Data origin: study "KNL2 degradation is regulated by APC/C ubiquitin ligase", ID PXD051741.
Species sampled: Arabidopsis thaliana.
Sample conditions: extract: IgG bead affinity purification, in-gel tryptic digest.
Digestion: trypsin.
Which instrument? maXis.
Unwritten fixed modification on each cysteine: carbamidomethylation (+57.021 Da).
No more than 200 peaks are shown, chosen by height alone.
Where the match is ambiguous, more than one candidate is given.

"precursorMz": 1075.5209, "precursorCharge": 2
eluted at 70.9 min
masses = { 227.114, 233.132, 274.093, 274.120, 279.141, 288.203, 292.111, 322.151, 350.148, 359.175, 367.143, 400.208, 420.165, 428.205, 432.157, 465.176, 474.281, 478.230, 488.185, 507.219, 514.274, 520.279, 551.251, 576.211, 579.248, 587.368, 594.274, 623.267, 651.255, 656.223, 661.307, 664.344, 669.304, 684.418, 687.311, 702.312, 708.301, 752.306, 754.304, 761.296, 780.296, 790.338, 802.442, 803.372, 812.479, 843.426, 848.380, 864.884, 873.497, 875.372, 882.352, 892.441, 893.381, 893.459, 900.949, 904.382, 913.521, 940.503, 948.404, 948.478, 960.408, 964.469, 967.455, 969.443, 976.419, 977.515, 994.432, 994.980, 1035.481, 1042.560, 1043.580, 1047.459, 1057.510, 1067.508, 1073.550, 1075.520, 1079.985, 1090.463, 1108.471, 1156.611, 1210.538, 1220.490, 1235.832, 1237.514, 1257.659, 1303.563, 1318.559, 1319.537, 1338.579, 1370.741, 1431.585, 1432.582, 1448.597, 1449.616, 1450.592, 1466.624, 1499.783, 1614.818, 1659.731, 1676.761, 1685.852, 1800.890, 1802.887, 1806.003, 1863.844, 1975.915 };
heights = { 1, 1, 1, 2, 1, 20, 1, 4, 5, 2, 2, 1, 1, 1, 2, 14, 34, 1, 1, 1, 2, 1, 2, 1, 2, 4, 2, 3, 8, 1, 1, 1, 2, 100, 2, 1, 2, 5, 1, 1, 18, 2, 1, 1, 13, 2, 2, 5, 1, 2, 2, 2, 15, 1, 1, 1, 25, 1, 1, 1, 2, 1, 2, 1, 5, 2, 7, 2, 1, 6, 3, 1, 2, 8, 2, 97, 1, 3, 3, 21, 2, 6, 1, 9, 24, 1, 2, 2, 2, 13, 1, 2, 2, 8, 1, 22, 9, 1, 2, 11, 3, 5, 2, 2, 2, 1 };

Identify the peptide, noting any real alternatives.
YWDWELTNETQPIWLR
Probability correct: 99%

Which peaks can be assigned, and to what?
y2 at 288.20; a2 at 322.15; b2 at 350.15; b3 at 465.18; y3 at 474.28; y4 at 587.37; b4 at 651.26; y5 at 684.42; a5 at 752.31; b5 at 780.30; y6 at 812.48; y13^2 at 843.43; b6-H2O at 875.37; y14-NH3^2 at 892.44; b6 at 893.38; y14^2 at 900.95; y7 at 913.52; b7-H2O at 976.42; b7 at 994.43; y8 at 1042.56; p^2 at 1075.52; b8-H2O at 1090.46; b8 at 1108.47; y9 at 1156.61; b9-NH3 at 1220.49; b9 at 1237.51; y10 at 1257.66; b10 at 1338.58; y11 at 1370.74; b11-H2O at 1448.60; b11 at 1466.62; y12 at 1499.78; b13-NH3 at 1659.73; b13 at 1676.76; y13 at 1685.85; y14 at 1800.89; b15 at 1975.92

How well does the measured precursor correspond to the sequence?
Using the theoretical m/z of 1075.5207, one obtains an error of +0.2 ppm.

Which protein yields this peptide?
Heat shock protein 90-6, mitochondrial (HSP90-6, F4JFN3), residues 346 to 361; the same sequence is also encoded elsewhere (other genes: 4).